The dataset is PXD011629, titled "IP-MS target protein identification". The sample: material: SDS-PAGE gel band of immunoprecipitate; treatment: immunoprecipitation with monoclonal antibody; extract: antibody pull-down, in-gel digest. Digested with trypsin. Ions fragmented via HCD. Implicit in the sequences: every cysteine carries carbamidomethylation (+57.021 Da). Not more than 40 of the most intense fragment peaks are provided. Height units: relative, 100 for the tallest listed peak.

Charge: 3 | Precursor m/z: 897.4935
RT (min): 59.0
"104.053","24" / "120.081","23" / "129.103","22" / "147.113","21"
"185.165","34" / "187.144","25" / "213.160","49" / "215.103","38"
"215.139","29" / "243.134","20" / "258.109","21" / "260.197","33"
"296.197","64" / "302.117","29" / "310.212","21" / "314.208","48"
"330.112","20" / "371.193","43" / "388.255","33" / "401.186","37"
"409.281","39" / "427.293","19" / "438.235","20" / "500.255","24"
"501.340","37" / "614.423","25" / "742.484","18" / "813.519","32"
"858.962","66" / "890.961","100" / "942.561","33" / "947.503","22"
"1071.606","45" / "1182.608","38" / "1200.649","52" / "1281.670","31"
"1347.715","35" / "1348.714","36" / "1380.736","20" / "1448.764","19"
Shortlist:
- VLTILEQIPGM[+15.9949]VVVADKTSELYQK (probable, 90%)
Formula: C121H204N28O38S
Calculated monoisotopic mass: 2689.4612 Da
Mass error: -0.9 ppm
Intensity explained: 56%
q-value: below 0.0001
Source protein: Putative phospholipase B-like 2 (PLBD2, Q8NHP8)
Organism: Homo sapiens
Observed mass: 2689.459 Da
Assigned peaks: immonium M at 104.05, y1-H2O at 129.10, y1 at 147.11, a2 at 185.17, b2 at 213.16, b3-H2O at 296.20, internal PGM[+15.9949] at 302.12, b3 at 314.21, internal LEQ at 371.19, internal PGM[+15.9949]V at 401.19, b4-H2O at 409.28, b4 at 427.29, y3 at 438.24, internal PGM[+15.9949]VV at 500.26, y16-CH4SO(2+) at 858.96, y16(2+) at 890.96, y17(2+) at 947.50, y10 at 1182.61, y11 at 1281.67, y12 at 1380.74